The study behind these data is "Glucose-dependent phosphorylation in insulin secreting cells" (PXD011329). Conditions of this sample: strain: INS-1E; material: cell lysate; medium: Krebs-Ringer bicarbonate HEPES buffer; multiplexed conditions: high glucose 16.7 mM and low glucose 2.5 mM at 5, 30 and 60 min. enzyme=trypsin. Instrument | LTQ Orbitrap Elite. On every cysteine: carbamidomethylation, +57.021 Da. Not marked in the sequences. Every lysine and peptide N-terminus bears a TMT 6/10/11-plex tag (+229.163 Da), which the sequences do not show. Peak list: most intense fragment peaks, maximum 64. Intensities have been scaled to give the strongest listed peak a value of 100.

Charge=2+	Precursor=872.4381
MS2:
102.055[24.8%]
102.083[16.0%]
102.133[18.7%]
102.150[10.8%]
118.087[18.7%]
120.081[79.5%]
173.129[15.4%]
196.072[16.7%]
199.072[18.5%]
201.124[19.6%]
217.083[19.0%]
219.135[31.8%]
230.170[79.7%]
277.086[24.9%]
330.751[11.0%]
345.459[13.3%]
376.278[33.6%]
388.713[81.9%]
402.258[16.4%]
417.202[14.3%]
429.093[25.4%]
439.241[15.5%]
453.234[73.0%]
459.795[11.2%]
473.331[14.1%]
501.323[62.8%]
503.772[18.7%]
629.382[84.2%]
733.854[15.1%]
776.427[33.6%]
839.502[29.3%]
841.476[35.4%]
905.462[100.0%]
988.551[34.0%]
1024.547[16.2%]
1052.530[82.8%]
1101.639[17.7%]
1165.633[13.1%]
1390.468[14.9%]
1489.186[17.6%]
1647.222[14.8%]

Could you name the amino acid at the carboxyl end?
Valine, symbol V.

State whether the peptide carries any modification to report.
Yes, modified as follows: oxidation on M5.

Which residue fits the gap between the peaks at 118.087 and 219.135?
The separation is 101.048, consistent with threonine (T) at residue mass 101.048.

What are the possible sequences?
1. ATVQM[Oxidation]EFLGSSETV, probability 99%

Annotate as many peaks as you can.
905.462 [b6], 629.382 [b4], 1052.530 [b7], 230.170 [whole tag], 120.081 [imm(F)], 501.323 [b3], 776.427 [b5], 219.135 [y2], 277.086 [internal-M[Oxidation]E], 102.055 [imm(E)], 201.124 [y2-18], 217.083 [internal-SE], 118.087 [y1], 199.072 [internal-SE-18], 402.258 [b2], 417.202 [y4-18], 473.331 [a3], 1165.633 [b8]